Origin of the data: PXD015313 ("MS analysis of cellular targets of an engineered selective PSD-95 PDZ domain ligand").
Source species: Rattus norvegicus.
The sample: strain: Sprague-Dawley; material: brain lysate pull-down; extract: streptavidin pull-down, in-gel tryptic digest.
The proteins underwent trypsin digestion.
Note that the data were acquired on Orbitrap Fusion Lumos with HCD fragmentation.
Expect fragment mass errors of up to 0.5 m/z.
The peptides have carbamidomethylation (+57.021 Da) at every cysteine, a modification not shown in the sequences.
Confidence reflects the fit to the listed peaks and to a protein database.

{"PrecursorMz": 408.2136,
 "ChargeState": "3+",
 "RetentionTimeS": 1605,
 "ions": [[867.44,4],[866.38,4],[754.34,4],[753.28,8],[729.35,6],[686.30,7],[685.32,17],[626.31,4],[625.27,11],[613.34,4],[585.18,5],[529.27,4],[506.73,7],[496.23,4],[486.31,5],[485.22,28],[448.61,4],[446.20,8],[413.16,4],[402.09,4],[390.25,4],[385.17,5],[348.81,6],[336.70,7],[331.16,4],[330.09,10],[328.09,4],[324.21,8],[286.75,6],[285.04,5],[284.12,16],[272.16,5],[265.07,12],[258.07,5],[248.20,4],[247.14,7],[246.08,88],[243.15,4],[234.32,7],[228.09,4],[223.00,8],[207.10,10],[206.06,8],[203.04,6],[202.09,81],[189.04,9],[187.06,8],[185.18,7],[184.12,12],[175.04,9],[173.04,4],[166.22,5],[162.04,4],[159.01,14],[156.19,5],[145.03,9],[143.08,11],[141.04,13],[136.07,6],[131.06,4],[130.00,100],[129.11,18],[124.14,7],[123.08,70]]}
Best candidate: SSARSSARSSAR
How sure: medium, 75%
Not ruled out: another sequence or form [very low, 25%]
Peak assignments: 202.09: b4++, 446.20: b9++, 385.17: b4-NH3+, 175.04: y1+ or b2+, 246.08: y2+ or b3+